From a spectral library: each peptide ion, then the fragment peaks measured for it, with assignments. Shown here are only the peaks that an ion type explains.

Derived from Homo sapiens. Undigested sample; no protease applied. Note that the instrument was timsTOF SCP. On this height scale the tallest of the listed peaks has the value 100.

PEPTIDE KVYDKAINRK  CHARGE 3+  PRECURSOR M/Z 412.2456
301.20	2	y5^2+
308.68	1	b5-H2O^2+
344.20	4	b6-H2O^2+
391.24	4	b3
417.26	9	y3
495.77	4	y8-NH3^2+
506.26	6	b4
530.34	14	y4
545.30	2	y9-NH3^2+
601.38	4	y5
617.33	3	b5-NH3
634.36	1	b5
705.40	1	b6
729.47	3	y6
1007.57	20	y8
1106.64	18	y9
1234.72	100	prec
Match confidence: very strong

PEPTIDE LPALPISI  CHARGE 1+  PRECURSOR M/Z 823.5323
211.15	3	b2
280.17	1	int PIS-H2O
282.18	29	b3
298.18	8	int PIS
324.23	3	int LPI
367.27	27	a4
379.23	3	int PALP
395.27	35	b4
411.26	7	y4-H2O
429.27	100	y4
464.32	9	a5
492.32	20	b5
542.35	21	y5
577.41	15	a6
579.35	5	int PALPIS
605.40	30	b6
664.44	1	a7
674.43	7	b7-H2O
692.44	16	b7
710.45	27	y7
805.52	8	prec-H2O
Match confidence: strong

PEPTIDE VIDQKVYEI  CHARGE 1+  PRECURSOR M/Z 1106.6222
213.16	5	b2
244.10	6	int DQ
328.19	10	b3
372.19	13	int DQK
391.24	4	int KVY
438.23	2	b4-H2O
456.25	29	b4
471.26	11	int DQKV
485.27	2	int IDQK
520.28	4	int KVYE
523.28	2	y4
567.31	13	b5-NH3
584.34	52	b5
651.38	22	y5
655.42	3	a6
665.40	33	b6-H2O
666.38	4	b6-NH3
683.41	100	b6
761.42	8	y6-H2O
779.43	5	y6
818.49	9	a7
846.47	39	b7
876.45	2	y7-H2O
894.46	7	y7
947.54	3	a8
975.53	18	b8
Match confidence: very strong